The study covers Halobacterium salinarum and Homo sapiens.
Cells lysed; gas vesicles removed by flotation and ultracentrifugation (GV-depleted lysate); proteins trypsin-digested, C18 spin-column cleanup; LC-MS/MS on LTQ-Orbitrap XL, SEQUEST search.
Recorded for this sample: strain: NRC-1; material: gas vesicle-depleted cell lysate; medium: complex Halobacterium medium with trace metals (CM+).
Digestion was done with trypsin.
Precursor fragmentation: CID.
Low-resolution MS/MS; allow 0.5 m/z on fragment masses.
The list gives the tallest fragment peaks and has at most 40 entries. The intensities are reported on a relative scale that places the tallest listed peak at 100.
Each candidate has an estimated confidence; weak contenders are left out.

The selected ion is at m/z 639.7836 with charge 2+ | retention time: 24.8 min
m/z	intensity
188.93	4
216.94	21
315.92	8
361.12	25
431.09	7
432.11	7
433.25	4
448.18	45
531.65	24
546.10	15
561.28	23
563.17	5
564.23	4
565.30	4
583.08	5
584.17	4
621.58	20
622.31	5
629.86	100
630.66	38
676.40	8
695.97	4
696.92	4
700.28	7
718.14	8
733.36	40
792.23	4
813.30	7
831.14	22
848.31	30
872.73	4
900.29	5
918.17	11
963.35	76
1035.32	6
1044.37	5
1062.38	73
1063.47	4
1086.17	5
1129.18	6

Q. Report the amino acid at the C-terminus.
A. Arginine (R)

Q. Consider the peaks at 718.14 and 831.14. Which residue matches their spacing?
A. The gap comes to 113.00. The residue that fits is leucine or isoleucine (L/I), residue mass 113.08.

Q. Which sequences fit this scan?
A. SEVDDGDLSWR
Estimated probability: 0.99

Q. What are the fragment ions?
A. [(188.93, "a2"), (216.94, "b2"), (315.92, "b3"), (361.12, "y2"), (448.18, "y3"), (531.65, "y9^2"), (546.10, "b5"), (561.28, "y4"), (676.40, "y5"), (700.28, "b7-18"), (718.14, "b7"), (733.36, "y6"), (813.30, "b8-18"), (831.14, "b8"), (848.31, "y7"), (900.29, "b9-18"), (918.17, "b9"), (963.35, "y8"), (1044.37, "y9-18"), (1062.38, "y9"), (1063.47, "y9 isotope")]

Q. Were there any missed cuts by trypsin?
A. No missed cleavages.

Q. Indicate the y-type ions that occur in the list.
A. y2, y3, y4, y5, y6, y7, y8 and y9.

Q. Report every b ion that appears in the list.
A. b2, b3, b5, b7, b8 and b9.